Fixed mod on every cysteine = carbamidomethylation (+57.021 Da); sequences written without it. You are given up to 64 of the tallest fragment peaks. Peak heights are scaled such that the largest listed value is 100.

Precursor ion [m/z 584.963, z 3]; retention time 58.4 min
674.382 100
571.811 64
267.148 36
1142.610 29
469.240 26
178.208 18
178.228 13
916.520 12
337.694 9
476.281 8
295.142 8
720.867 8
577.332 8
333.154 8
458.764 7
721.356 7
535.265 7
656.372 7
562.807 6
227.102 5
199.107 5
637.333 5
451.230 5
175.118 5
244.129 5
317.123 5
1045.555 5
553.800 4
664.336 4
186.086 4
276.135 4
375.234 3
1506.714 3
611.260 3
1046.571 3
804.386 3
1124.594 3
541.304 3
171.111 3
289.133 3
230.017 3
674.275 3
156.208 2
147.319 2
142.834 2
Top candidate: FFQGMPEK(gg)PTTTVR (99%)
PTMs: a diglycine remnant of ubiquitin on K8
Elemental formula: C78H121N21O23S
Calculated monoisotopic mass: 1751.8665 Da
Explained intensity: 83%
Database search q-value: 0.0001
Source protein: DNA mismatch repair protein Msh2 (MSH2, P43246)
Protein's organism: Homo sapiens
Ion assignments:
m/z 171.111: int. PT-CO
m/z 175.118: y1
m/z 186.086: int. QG
m/z 199.107: int. PT
m/z 227.102: int. PE
m/z 267.148: a2
m/z 276.135: int. FQ
m/z 295.142: b2
m/z 333.154: int. FQG
m/z 337.694: y6++
m/z 375.234: y3
m/z 451.230: int. PEK(gg)-H2O
m/z 458.764: y7++
m/z 469.240: int. PEK(gg)
m/z 476.281: y4
m/z 562.807: y9-H2O++
m/z 571.811: y9++
m/z 577.332: y5
m/z 611.260: b5
m/z 637.333: y10++
m/z 656.372: y6-H2O
m/z 674.382: y6
m/z 720.867: y12-H2O++
m/z 721.356: y12-NH3++
m/z 916.520: y7
m/z 1045.555: y8
m/z 1124.594: y9-H2O
m/z 1142.610: y9

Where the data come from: The sample is from Homo sapiens. Experimental condition: strain: HEK293T; material: cells; genotype: mysterin RING finger and RZ finger mutant (H4014N/H4509A) overexpression; extract: K-ε-GG ubiquitin remnant peptide enrichment. Protein cleavage by trypsin. Spectra from Orbitrap Fusion Lumos, fragmentation method HCD.